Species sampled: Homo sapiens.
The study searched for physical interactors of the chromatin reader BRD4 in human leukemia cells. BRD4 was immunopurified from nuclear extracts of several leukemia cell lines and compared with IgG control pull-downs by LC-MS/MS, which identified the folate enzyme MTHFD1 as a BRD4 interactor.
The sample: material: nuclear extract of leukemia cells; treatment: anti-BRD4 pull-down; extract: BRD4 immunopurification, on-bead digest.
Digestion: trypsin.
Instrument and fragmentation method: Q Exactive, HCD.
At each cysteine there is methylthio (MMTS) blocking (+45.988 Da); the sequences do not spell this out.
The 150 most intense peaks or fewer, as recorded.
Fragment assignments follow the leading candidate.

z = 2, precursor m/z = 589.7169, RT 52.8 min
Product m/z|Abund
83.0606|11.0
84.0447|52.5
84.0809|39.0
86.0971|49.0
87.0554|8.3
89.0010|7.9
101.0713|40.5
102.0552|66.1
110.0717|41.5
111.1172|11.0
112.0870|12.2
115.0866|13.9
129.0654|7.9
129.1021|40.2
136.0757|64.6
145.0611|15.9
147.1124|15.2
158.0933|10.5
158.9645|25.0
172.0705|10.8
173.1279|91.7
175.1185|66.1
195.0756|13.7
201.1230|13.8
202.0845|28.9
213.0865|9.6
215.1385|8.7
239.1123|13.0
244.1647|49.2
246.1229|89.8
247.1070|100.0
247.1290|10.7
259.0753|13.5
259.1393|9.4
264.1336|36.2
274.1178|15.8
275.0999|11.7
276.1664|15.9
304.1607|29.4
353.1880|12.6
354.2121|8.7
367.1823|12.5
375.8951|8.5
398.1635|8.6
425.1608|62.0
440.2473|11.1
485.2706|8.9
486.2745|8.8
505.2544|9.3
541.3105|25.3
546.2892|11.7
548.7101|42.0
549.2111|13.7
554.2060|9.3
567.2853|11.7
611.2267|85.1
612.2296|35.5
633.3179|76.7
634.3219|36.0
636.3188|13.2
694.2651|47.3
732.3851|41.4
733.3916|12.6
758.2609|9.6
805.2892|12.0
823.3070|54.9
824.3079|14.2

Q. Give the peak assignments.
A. 175.1185 y1; 276.1664 y2; 425.1608 y3; 554.2060 y4; 611.2267 y5; 758.2609 y6; 158.0933 y1-NH3; 259.1393 y2-NH3; 694.2651 y6-CH4SO; 823.3070 y7-CH4SO; 274.1178 b2-H2O; 275.0999 b2-NH3; 101.0713 a1; 264.1336 a2; 84.0447 imm. E-H2O; 102.0552 imm. E; 112.0870 imm. R-NH3; 136.0757 imm. Y; 612.2296 y5 isotope; 824.3079 y7-CH4SO isotope

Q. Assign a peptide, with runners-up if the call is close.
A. QYEM(+15.99)GECTR
Estimated confidence: very strong

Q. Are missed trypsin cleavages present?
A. Count: 0.